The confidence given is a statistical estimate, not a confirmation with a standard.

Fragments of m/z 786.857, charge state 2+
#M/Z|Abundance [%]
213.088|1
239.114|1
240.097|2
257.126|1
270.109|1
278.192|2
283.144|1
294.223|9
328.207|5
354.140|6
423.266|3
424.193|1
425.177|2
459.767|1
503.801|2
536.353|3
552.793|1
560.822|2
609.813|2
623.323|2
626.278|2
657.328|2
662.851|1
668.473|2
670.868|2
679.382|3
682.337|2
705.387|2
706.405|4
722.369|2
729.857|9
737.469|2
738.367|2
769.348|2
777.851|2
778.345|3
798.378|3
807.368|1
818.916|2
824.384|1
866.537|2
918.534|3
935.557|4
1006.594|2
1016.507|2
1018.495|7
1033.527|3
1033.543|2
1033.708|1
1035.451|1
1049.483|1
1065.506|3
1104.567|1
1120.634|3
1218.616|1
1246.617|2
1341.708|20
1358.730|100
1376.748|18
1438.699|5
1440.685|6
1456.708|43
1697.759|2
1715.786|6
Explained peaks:
239.114,b2-H2O
240.097,b2-NH3
257.126,b2
294.223,y2
354.140,b3-NH3
423.266,y3
424.193,b4-H2O
425.177,b4-NH3
536.353,y4
552.793,y9-H3PO4++
609.813,y10-H3PO4++
668.473,y5
777.851,precursor-H2O++
778.345,precursor-NH3++
866.537,y7-H3PO4
1104.567,y9-H3PO4
1218.616,y10-H3PO4
Peptide call: QQNAS[+79.9663]ES[+79.9663]K[+4.0251]LELR[+6.0201] (strong)
PTMs: phosphorylation on S5, phosphorylation on S7, a SILAC label on K8 and a heavy SILAC label on R12 | Elemental formula: C51[13C]6H97[2H]4N19O28P2 | Explained intensity: 13% | Bonds covered: 5 of 11 | From protein: ATPase family AAA domain-containing protein 2 (ATAD2, Q6PL18) | Measured neutral mass: 1571.699 Da | Order not fixed by the main ion series: N3-S7, L11-R12

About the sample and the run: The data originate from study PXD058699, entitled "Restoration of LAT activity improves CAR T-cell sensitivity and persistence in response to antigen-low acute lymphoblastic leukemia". Origin (species): Homo sapiens. Proteolytic enzyme: trypsin. Acquired on Q Exactive HF-X. The peak lists were processed by MaxQuant, which moves fragments of known charge to their 1+ m/z.